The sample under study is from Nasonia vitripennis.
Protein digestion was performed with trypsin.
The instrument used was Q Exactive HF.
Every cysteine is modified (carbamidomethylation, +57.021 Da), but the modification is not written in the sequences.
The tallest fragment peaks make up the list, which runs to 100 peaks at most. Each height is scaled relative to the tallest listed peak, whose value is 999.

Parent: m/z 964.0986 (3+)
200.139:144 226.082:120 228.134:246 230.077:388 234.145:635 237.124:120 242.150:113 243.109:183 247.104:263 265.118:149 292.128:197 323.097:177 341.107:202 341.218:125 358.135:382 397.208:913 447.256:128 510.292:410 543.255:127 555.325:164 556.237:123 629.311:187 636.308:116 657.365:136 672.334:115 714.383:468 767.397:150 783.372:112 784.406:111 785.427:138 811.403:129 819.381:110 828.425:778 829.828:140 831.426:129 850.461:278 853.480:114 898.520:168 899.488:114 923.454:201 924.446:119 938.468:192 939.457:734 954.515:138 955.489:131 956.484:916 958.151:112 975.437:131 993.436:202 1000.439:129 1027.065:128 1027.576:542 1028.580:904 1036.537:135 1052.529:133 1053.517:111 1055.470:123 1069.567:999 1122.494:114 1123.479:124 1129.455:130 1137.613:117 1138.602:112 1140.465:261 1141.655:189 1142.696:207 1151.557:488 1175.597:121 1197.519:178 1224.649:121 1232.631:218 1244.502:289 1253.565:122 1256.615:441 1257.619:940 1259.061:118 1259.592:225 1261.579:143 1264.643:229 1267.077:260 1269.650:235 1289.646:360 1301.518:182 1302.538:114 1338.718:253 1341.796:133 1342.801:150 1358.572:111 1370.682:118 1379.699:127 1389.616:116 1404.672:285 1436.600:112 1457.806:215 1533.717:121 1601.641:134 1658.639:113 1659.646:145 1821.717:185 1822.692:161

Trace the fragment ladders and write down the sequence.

A precursor at m/z 964.0986 with charge 3+ means a neutral mass of 2889.274 Da.

y series, read from the C-terminus, beginning at water plus a proton (19.018):
y2 234.145: +215.127 = possibly K + S
y3 397.208: +163.063 = Y
y4 510.292: +113.084 = L/I
y5 657.365: +147.073 = F
y6 714.383: +57.018 = G
y7 828.425: +114.042 = N
y8 956.484: +128.059 = Q
y9 1069.567: +113.083 = L/I
y10 1232.631: +163.064 = Y
y11 1289.646: +57.015 = G
y12 1404.672: +115.026 = D
y13 1533.717: +129.045 = E
The last y ion falls 1356.56 short of MH+, which corresponds to an open gap

b ladder, read from the N-terminal end, beginning with a proton (1.007):
b2 230.077: +229.070 = possibly D + N
b3 358.135: +128.058 = Q
b(n) 819.381: +461.246 = an open gap
b(n) 993.436: +174.055 = maybe S + S
b(n) 1197.519: +204.083 = possibly F + G
b(n) 1658.639: +461.120 = an open gap
b(n) 1821.717: +163.078 = Y

Given the precursor mass, the b ion at 1197.519 and the y ion at 1533.717 break bonds that are 160.05 apart: C(+57.02)

Result: [gap 229.070]Q[gap 461.246][gap 174.055][gap 204.083]CEDGYLQNGFLY[gap 215.127], incomplete where a mass is shown. Mass does not tell L from I, so L stands for either.

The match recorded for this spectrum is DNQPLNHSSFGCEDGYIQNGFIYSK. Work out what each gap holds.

Gap 229.070 -> DN (229.070)
Gap 461.246 -> PLNH (461.239)
Gap 174.055 -> SS (174.064)
Gap 204.083 -> FG (204.090)
Gap 215.127 -> SK (215.127)
The peptide's calculated mass is 2889.266 Da.

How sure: 99%
Assignments:
1069.567 y9
956.484 y8
397.208 y3
828.425 y7
939.457 y8-NH3
234.145 y2
714.383 y6
510.292 y4
230.077 b2
358.135 b3
1289.646 y11
1404.672 y12
1267.077 y22^2
228.134 internal LN
1232.631 y10
341.107 b3-NH3
993.436 b9
292.128 internal SFG
938.468 y8-H2O
1821.717 b16
243.109 internal NQ
1197.519 b11
1659.646 b15 isotope
200.139 internal LN-CO
829.828 b15^2
657.365 y5
1601.641 b14
1052.529 y9-NH3
975.437 b9-H2O
811.403 y7-NH3
1123.479 b10-NH3
1533.717 y13
636.308 internal PLNHSS
1122.494 b10-H2O
242.150 internal IQ
1658.639 b15
819.381 b7